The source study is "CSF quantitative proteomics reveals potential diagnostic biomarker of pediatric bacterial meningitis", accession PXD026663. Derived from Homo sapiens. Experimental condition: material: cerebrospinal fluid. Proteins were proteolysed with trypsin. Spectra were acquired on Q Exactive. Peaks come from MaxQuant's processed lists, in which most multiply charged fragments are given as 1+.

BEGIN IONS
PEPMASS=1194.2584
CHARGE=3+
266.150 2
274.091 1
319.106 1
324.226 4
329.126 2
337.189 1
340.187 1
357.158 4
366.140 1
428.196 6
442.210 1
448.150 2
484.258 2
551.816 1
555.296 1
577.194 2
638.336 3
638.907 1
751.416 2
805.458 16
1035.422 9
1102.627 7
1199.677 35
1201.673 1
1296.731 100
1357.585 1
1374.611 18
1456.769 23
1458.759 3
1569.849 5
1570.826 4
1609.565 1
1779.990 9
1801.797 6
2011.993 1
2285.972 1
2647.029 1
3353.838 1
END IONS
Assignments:
805.458  y7
1102.627  y10
551.816  y10++
1199.677  y11
1296.731  y12
1456.769  y13
1569.849  y14
1779.990  y16
319.106  b2
448.150  b3
577.194  b4
1035.422  b8
1374.611  b11
1801.797  b15
1357.585  b11-NH3
324.226  internal PII
329.126  internal C[Carbamidomethyl]AP
340.187  internal PEL
357.158  internal PVC[Carbamidomethyl]
428.196  internal PVC[Carbamidomethyl]A
442.210  internal C[Carbamidomethyl]API
484.258  internal PIIC[Carbamidomethyl]
638.336  internal PVC[Carbamidomethyl]API
Ranked matches:
1. [Carbamidomethyl]-C[Carbamidomethyl]TEEGKWSPELPVC[Carbamidomethyl]APIIC[Carbamidomethyl]PPPSIPTFATLR: very weak